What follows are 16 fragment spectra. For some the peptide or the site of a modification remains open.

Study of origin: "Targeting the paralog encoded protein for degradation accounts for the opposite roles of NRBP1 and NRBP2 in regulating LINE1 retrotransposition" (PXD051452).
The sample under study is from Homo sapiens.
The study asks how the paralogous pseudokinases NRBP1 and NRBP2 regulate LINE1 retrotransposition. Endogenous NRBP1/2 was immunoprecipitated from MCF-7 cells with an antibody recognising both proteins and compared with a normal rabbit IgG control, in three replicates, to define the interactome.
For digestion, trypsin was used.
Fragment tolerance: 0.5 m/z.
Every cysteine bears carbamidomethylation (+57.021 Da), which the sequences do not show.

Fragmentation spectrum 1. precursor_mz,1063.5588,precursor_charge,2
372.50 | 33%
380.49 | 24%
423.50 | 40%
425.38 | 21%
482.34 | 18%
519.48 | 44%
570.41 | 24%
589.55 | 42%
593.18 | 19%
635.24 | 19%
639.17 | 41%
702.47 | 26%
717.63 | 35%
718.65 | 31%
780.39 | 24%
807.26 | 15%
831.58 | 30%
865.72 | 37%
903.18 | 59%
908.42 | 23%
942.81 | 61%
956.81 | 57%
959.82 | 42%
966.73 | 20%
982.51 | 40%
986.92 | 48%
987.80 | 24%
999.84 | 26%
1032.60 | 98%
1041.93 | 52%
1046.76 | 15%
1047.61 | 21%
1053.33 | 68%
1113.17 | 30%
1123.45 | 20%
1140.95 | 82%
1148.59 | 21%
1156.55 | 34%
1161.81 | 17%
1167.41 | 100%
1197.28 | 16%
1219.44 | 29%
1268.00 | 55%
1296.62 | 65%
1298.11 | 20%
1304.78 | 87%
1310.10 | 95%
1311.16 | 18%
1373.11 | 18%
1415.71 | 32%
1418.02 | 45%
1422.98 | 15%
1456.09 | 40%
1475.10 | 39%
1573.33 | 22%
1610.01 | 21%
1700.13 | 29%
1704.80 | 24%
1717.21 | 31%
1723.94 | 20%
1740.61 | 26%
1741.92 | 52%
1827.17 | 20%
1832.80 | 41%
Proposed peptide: [Delta:H(2)C(2)]-LAGGNDVGIFVAGVLEDSPAAK (40%)
Peak labels:
y7: 717.63
y10: 986.92
y16: 1573.33
b12: 1140.95
y10 iso1: 987.80

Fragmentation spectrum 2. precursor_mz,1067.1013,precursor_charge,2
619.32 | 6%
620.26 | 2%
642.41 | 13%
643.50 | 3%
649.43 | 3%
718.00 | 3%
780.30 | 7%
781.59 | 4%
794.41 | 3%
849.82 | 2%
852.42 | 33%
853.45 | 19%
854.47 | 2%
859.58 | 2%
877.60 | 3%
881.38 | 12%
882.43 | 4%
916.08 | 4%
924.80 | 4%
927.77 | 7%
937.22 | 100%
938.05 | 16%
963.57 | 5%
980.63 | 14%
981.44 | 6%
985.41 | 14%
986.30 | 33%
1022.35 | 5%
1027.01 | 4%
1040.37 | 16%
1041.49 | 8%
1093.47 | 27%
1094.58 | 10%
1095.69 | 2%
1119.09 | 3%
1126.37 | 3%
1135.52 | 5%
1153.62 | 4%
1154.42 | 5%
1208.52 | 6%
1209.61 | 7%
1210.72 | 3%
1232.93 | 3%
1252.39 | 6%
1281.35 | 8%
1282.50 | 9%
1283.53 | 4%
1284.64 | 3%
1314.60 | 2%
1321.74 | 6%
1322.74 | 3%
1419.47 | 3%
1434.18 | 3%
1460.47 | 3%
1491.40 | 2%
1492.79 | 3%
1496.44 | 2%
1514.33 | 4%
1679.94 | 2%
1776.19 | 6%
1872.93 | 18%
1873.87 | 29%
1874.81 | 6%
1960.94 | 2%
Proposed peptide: YPPPTE[Methyl]LLDLQPLPVSALR (80%)
Peak labels:
y6: 642.41
y8: 852.42
y9: 980.63
y10: 1093.47
y11: 1208.52
y12: 1321.74
y13^2: 718.00
y17: 1872.93
y17^2: 937.22
y18^2: 985.41
b9: 1040.37
b10: 1153.62
y9-17: 963.57
b7-18: 794.41
b9-18: 1022.35
b10-18: 1135.52
y6 iso1: 643.50
y8 iso1: 853.45
y9 iso1: 981.44
b9 iso1: 1041.49
y10 iso1: 1094.58
y12 iso1: 1322.74

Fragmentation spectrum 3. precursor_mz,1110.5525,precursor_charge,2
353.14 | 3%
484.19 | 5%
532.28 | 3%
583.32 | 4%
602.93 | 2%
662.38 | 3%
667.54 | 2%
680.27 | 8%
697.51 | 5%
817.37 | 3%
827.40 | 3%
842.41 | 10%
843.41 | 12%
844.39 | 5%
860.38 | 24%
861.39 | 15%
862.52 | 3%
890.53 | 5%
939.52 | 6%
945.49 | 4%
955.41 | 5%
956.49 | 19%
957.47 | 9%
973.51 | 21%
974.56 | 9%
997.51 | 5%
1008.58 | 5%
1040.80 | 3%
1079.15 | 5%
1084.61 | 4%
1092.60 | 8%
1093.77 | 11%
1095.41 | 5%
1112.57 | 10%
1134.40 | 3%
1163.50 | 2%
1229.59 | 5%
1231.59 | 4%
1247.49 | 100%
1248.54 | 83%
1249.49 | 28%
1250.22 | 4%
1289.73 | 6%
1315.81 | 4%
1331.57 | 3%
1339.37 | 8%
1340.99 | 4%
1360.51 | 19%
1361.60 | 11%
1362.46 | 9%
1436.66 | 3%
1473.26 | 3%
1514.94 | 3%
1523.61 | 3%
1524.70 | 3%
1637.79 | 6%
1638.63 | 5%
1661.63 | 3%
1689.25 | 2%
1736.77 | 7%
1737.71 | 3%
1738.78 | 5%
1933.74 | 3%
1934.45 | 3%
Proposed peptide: [Acetyl]-TNLIVNYLPQNM[Oxidation]TQDELR (35%)
Peak labels:
y4: 532.28
y10: 1247.49
y11: 1360.51
y12: 1523.61
y13: 1637.79
y14: 1736.77
b4: 484.19
b5: 583.32
b7: 860.38
b8: 973.51
y10-18: 1229.59
b3-18: 353.14
b6-17: 680.27
b7-18: 842.41
b7-17: 843.41
b8-18: 955.41
b8-17: 956.49
a8: 945.49
b7-17 iso1: 844.39
b7 iso1: 861.39
b8-17 iso1: 957.47
b8 iso1: 974.56
y10 iso1: 1248.54
y11 iso1: 1361.60
y12 iso1: 1524.70
y13 iso1: 1638.63
y14 iso1: 1737.71

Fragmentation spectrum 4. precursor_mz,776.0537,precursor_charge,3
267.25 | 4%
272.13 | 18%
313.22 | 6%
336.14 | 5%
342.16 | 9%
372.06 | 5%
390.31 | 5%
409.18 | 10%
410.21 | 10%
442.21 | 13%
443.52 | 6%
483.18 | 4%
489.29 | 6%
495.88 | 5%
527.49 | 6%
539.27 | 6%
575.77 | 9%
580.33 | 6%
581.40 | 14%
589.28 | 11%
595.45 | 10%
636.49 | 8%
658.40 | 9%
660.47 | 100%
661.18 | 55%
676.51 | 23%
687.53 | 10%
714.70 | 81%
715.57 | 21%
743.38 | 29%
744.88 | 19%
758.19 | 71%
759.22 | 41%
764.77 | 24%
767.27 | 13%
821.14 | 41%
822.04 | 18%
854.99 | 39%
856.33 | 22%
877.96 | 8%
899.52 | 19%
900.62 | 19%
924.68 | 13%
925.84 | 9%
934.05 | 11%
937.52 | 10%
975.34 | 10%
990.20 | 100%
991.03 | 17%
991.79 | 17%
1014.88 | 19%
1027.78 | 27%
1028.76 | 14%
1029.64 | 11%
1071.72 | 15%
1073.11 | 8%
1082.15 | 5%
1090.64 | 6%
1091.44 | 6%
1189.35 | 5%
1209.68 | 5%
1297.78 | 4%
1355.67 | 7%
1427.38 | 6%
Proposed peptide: ALYPGALGRPPPMPPM[Dioxidation]NFDPR (75%) or ALYPGALGRPPPM[Dioxidation]PPMNFDPR (10%)
The fragments leave the site open.
Peak labels, taking the likeliest candidate:
y2: 272.13
y14^2: 821.14
y18^2: 990.20
y18^3: 660.47
y19^2: 1071.72
b8: 743.38
b9: 899.52
b13^2: 661.18
b15^2: 758.19
b19^2: 1027.78
a7: 658.40
y12^2 or y19^3: 714.70

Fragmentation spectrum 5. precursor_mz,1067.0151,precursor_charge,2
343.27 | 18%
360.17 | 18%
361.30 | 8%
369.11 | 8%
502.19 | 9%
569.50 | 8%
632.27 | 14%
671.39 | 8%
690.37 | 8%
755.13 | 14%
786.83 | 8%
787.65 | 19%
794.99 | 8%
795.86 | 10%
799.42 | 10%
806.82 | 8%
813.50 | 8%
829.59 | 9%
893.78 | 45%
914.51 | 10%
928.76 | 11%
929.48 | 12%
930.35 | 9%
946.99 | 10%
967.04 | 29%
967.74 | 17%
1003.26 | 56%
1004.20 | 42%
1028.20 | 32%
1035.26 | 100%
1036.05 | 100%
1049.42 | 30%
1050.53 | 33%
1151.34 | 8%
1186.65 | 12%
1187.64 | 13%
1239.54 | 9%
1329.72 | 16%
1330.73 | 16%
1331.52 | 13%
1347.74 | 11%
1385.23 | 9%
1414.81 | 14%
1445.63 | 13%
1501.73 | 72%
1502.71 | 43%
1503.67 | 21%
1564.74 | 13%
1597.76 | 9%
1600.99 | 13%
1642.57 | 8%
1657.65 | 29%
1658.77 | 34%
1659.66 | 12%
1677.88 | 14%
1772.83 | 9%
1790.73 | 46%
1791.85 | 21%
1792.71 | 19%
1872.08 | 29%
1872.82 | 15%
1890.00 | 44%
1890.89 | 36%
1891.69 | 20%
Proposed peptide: VTFQGVGDE[Methyl]EDEDEIIVPK (85%)
Peak labels:
y3: 343.27
y5: 569.50
y7: 813.50
y10: 1186.65
y11: 1329.72
y13: 1501.73
y14: 1600.99
y15: 1657.65
y15^2: 829.59
y16^2: 893.78
y17^2: 967.04
b6: 632.27
b14: 1564.74
b15: 1677.88
b16: 1790.73
b17: 1890.00
b7-18: 671.39
b9-18: 929.48
b16-18: 1772.83
b17-17: 1872.82
y11 iso1: 1330.73
y13 iso1: 1502.71
y15 iso1: 1658.77
b16 iso1: 1791.85
b17 iso1: 1890.89

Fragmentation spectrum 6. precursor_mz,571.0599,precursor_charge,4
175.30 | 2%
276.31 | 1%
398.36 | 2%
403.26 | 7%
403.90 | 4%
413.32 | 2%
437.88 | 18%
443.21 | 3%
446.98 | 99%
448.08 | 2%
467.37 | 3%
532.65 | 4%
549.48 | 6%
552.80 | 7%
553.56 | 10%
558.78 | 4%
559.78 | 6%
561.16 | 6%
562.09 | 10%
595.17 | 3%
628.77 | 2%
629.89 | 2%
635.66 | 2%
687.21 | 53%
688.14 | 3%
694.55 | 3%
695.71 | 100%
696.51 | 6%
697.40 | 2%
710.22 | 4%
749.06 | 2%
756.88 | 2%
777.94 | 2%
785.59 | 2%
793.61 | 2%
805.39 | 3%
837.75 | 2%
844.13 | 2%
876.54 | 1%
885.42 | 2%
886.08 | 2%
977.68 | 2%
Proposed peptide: [Delta:H(2)C(2)]-KLERPPETPTVDPTVKYER (65%)
Peak labels:
y3: 467.37
y5: 694.55
y7^2: 446.98
b4: 553.56
b8: 977.68
b12^2: 695.71
b15^2: 844.13
y7-18^2: 437.88

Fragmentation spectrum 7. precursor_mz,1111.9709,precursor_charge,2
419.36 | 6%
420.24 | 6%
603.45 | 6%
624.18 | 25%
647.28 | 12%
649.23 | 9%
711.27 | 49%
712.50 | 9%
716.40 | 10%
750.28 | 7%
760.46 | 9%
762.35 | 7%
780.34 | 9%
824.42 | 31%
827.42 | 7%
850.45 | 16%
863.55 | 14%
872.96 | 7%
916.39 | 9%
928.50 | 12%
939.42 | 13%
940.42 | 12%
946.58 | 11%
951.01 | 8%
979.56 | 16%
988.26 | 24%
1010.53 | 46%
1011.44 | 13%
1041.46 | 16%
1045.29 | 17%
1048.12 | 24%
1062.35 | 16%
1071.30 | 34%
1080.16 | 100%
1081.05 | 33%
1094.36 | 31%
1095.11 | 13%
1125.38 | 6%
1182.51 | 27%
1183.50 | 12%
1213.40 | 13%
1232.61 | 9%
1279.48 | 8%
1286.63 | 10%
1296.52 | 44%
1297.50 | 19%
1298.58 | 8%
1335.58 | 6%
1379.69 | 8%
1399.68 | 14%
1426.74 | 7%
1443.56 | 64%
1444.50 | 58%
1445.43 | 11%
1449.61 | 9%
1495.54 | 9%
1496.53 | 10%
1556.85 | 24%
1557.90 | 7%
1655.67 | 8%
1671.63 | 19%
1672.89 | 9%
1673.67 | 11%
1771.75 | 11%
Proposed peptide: unknown

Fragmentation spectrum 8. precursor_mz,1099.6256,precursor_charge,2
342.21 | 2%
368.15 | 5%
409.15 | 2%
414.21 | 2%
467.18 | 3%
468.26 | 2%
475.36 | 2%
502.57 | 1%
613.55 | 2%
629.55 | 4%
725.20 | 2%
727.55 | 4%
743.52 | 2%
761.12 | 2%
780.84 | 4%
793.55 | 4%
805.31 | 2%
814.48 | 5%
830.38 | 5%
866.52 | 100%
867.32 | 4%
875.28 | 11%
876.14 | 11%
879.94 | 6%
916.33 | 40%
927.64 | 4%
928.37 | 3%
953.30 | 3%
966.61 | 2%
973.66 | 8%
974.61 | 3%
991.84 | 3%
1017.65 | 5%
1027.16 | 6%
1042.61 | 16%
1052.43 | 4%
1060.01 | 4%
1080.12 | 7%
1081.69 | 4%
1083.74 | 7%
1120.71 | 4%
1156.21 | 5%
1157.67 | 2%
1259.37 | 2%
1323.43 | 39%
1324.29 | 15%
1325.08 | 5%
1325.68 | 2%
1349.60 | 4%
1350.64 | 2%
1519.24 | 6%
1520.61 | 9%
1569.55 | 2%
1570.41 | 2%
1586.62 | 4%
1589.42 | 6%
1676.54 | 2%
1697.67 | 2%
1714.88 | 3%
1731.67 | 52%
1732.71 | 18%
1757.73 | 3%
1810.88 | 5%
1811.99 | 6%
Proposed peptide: [Delta:H(2)C(2)]-LIDVPDPVPALDLGQQLQLK (90%)
Peak labels:
y7: 814.48
y8: 927.64
y9: 1042.61
y12: 1323.43
y16: 1731.67
y16^2: 866.52
y17^2: 916.33
y18^2: 973.66
b3: 368.15
b4: 467.18
b8: 875.28
b16: 1697.67
b17: 1810.88
y16-17: 1714.88
y12 iso1: 1324.29
y16 iso1: 1732.71
b17 iso1: 1811.99

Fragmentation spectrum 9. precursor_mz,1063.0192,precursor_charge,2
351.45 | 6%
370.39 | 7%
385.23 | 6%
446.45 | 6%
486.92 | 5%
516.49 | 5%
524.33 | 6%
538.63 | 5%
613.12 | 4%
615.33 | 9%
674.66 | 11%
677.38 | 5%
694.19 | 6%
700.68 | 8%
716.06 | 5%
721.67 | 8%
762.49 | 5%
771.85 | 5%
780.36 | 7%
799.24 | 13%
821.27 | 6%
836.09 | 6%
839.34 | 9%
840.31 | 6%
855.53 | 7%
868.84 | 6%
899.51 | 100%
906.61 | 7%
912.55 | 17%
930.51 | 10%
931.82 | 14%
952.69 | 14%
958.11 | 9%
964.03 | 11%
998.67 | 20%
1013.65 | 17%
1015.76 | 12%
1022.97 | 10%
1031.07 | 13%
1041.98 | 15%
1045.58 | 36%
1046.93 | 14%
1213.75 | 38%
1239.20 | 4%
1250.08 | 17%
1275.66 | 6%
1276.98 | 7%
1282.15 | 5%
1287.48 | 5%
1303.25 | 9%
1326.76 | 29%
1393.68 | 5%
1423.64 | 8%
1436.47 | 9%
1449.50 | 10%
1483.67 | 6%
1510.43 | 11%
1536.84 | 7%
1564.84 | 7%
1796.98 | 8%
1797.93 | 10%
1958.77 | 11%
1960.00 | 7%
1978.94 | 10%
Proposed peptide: [Delta:H(2)C(2)]-ATEPQM[Oxidation]VLFNLYDDWLK (85%)
Peak labels:
y3: 446.45
y6: 839.34
y7: 952.69
y9: 1213.75
y10: 1326.76
y14: 1797.93
y14^2: 899.51
y15^2: 964.03
b7: 799.24
b8: 912.55
b13: 1564.84
b16: 1978.94
a13: 1536.84

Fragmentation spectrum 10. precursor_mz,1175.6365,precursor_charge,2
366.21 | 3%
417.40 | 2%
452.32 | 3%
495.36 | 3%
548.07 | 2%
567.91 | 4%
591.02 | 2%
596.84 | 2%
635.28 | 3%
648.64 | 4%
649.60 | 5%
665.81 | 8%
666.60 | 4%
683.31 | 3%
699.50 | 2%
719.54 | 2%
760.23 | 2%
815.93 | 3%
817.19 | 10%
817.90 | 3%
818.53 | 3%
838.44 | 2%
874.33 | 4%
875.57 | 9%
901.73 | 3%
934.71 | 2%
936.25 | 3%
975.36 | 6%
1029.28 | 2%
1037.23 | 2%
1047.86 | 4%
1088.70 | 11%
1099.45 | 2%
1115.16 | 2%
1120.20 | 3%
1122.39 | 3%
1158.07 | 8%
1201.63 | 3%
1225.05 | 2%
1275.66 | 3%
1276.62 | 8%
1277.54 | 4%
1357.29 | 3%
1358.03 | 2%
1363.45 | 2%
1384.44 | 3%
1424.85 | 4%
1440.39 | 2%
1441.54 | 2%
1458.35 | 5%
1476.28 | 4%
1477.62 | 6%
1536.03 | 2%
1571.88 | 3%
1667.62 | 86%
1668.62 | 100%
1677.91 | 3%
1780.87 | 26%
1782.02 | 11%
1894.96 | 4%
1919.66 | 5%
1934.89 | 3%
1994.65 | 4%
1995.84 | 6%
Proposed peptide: GQAVTLLPFFTSLTGGSLE[Methyl]ELR (55%) or GQAVTLLPFFTSLTGGSLEE[Methyl]LR (30%)
The fragments leave the site open.
Peak labels, taking the likeliest candidate:
y6: 760.23
y7: 817.19
y8: 874.33
y9: 975.36
y10: 1088.70
y12: 1276.62
y15: 1667.62
y16: 1780.87
b7: 683.31
b17: 1677.91
y12 iso1: 1277.54
y15 iso1: 1668.62
y16 iso1: 1782.02

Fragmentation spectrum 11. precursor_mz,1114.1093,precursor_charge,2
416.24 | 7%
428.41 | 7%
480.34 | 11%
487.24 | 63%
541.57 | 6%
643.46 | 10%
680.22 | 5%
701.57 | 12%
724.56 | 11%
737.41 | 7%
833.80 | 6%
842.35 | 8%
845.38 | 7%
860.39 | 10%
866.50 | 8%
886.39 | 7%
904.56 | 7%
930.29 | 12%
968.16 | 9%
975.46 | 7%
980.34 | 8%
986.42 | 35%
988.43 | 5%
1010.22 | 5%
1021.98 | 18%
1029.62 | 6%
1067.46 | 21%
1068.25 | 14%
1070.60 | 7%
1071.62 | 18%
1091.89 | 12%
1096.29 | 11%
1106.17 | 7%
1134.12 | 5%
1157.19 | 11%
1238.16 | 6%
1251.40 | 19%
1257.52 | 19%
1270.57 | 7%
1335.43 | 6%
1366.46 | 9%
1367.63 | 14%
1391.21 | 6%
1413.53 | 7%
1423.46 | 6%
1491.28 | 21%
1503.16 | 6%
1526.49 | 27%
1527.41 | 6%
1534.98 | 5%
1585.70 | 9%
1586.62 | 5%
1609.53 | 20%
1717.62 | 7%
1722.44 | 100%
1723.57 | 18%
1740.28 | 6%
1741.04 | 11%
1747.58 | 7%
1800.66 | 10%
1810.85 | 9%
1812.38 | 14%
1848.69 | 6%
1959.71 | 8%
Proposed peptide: [Delta:H(2)C(2)]-LQTPASFAQSVQELTIALQR (40%)
Peak labels:
y3: 416.24
y4: 487.24
y6: 701.57
y9: 1071.62
y11: 1257.52
y17^2: 930.29
b8: 842.35
b13: 1413.53
b16: 1741.04
y12-18: 1367.63
a10: 1029.62

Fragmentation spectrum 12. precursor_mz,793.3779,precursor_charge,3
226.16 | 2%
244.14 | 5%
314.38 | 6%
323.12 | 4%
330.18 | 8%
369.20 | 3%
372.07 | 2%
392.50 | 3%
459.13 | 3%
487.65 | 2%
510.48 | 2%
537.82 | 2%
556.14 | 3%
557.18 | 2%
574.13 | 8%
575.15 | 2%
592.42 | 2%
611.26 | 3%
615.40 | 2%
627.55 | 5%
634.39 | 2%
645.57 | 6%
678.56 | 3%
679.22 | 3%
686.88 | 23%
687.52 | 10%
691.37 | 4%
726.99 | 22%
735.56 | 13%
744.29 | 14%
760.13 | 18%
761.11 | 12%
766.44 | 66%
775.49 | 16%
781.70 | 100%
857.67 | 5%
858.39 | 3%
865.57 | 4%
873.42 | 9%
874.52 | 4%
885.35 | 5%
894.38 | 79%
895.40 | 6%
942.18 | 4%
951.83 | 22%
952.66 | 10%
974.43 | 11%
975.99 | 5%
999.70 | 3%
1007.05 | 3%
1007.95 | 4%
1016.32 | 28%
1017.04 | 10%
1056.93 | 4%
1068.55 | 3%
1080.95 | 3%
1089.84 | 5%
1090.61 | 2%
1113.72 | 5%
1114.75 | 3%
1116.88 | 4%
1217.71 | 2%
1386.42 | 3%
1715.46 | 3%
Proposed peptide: EAM[Oxidation]EDGEIDGNKVTLDW[Oxidation]AKPK (75%)
Peak labels:
y2: 244.14
y3: 372.07
y5^2: 323.12
y7: 873.42
y8: 974.43
y8^2: 487.65
y12^2: 686.88
y15^2: 865.57
y16^2: 894.38
y17^2: 951.83
y18^2: 1016.32
y19^3: 726.99
y2-18: 226.16
y10-18^2: 592.42
y13-18^2: 735.56
y18-18^2: 1007.05
b3-18: 330.18
b4-18: 459.13
b5-18: 574.13
b7-18: 760.13
b16-18^2: 858.39
y13^2 or b14-18^2: 744.29
b5-18 iso1: 575.15
y7 iso1: 874.52

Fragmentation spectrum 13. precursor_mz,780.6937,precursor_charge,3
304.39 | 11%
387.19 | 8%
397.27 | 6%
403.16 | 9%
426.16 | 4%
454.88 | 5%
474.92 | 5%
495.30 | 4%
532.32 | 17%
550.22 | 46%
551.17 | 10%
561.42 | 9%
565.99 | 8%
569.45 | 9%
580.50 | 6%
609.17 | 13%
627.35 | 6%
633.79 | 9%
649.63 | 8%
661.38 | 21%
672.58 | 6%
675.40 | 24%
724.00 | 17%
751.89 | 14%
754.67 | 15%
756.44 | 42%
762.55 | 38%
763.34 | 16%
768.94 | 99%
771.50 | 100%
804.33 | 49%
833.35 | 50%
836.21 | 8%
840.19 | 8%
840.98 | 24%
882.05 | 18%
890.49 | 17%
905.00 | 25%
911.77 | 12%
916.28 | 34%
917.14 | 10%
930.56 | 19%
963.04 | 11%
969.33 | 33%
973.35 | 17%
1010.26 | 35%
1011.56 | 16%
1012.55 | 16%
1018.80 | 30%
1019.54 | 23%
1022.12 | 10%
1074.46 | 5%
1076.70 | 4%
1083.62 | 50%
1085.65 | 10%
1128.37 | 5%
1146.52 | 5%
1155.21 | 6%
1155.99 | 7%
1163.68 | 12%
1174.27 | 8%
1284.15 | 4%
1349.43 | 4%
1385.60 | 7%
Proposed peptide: VAQYVVREEEM[Oxidation]GEEE[Methyl]EVER (50%) or VAQYVVREEEM[Oxidation]GEE[Methyl]EEVER (40%)
The fragments leave the site open.
Peak labels, taking the likeliest candidate:
y2: 304.39
y3: 403.16
y4: 532.32
y5: 675.40
y6: 804.33
y9^2: 569.45
y10^2: 633.79
y12^2: 762.55
y13^2: 840.98
y14^2: 890.49
y15^3: 627.35
y17^2: 1085.65
b5: 561.42
b13^2: 768.94
b14^2: 833.35
b15^2: 905.00
b16^2: 969.33
b17^2: 1018.80
b18^2: 1083.62
y8-17: 973.35
y17-18^2: 1076.70
b17-18^2: 1010.26

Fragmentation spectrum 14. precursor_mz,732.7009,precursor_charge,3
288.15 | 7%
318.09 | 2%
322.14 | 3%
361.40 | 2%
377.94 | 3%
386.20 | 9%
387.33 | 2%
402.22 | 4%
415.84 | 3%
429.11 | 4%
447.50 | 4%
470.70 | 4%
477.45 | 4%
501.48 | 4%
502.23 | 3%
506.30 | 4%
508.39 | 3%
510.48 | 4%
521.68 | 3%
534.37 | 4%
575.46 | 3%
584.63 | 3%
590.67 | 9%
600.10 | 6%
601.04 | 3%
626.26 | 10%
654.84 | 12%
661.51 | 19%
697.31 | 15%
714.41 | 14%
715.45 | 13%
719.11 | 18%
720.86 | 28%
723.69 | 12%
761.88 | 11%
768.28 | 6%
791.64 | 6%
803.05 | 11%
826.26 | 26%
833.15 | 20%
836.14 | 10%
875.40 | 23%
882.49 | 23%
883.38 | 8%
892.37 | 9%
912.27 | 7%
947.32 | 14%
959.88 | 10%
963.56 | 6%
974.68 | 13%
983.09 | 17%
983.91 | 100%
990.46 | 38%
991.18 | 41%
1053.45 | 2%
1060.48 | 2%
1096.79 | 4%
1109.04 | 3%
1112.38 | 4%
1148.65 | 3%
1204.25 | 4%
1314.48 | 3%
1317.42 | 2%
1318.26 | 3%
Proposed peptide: SESE[Methyl]VEEAAAIIAQRPDNPR (60%) or SE[Methyl]SEVEEAAAIIAQRPDNPR (15%) or SESEVE[Methyl]EAAAIIAQRPDNPR (10%)
The fragments leave the site open.
Peak labels, taking the likeliest candidate:
y3: 386.20
y7: 882.49
y8^2: 477.45
y10^2: 590.67
y12^2: 661.51
y13^2: 697.31
y14^2: 761.88
y15^2: 826.26
y17^2: 947.32
y18^2: 990.46
b8: 875.40
b13: 1314.48
b4-18: 429.11
y3 iso1: 387.33
y7 iso1: 883.38

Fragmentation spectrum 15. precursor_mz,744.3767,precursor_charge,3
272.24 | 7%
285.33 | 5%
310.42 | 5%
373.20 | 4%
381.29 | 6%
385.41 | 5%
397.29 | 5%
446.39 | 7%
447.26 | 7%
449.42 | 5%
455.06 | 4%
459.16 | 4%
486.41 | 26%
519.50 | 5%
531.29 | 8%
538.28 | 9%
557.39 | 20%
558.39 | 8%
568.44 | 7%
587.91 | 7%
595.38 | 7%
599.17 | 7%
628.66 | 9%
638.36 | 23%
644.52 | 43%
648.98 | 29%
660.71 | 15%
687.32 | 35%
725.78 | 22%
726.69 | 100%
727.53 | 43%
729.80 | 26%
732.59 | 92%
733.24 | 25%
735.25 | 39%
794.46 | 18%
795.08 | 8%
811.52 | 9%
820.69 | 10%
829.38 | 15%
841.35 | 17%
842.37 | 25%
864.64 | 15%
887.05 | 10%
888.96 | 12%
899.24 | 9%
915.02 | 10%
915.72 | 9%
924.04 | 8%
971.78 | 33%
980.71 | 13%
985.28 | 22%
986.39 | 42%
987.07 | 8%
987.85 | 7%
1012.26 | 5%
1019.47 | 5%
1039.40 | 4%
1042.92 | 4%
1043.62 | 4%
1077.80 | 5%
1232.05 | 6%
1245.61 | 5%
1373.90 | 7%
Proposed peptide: [Acetyl]-ESSLDGLGGTGKDNLTSATLPR (30%)
Peak labels:
y2: 272.24
y3: 385.41
y4: 486.41
y5: 557.39
y6: 644.52
y13: 1373.90
y18^2: 887.05
y20^2: 987.07
b4: 459.16
b16^2: 794.46
b19^2: 924.04
b20^2: 980.71
y17-18^2: 820.69
b18-18^2: 864.64
b19-18^2: 915.02
b20-18^2: 971.78
b14^2 or y13^2: 687.32
y5 iso1: 558.39

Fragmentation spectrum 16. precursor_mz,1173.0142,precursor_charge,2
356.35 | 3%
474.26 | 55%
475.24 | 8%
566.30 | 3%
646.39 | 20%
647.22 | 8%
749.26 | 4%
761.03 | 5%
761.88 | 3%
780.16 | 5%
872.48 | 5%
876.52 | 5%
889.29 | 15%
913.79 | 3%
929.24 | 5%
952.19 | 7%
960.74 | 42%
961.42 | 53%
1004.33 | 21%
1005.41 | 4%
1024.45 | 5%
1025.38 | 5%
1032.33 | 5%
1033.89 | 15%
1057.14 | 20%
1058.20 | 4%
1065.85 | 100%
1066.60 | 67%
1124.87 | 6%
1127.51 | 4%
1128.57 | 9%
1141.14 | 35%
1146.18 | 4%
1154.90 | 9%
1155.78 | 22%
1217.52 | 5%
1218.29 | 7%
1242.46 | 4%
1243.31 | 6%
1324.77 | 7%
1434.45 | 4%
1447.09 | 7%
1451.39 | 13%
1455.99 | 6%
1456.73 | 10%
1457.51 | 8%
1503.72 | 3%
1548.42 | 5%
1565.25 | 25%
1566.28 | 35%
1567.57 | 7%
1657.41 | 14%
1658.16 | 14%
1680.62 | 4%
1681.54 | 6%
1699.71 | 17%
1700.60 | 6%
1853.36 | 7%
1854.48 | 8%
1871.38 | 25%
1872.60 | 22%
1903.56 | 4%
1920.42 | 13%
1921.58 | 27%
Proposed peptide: LTPLPE[Methyl]DNSM[Oxidation]NVDQDGDPSDR (85%)
Peak labels:
y4: 474.26
y6: 646.39
y8: 889.29
y9: 1004.33
y11: 1217.52
y13: 1451.39
y15: 1680.62
y17: 1920.42
y17^2: 960.74
y19^2: 1065.85
b7: 780.16
b10: 1128.57
b11: 1242.46
b13: 1456.73
b15: 1699.71
y13-17: 1434.45
y14-17: 1548.42
y17-17: 1903.56
y19-18^2: 1057.14
b8-18: 876.52
b14-17: 1567.57
b15-18: 1681.54
y4 iso1: 475.24
y9 iso1: 1005.41
b15 iso1: 1700.60